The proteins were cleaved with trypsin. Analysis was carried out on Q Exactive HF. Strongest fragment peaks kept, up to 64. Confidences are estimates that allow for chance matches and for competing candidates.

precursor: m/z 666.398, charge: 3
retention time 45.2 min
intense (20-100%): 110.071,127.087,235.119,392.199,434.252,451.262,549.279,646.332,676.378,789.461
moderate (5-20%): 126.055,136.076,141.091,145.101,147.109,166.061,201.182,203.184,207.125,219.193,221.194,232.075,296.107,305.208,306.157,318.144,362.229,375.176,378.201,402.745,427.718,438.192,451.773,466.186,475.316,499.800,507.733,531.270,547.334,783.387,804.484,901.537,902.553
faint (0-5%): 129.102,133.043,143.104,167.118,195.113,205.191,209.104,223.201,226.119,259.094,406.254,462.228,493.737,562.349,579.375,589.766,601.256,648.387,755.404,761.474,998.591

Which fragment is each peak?
- 402.745: y4 2+
- 406.254: a1
- 434.252: b1
- 499.800: y6 2+
- 547.334: b2
- 562.349: y2-NH3
- 579.375: y2
- 648.387: a3
- 676.378: b3
- 789.461: b4
- 804.484: y4
- 901.537: y5
- 902.553: b5
- 998.591: y6

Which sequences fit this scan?
- (itraq8)-ELELLPPPPQQK(itraq8) [0.99]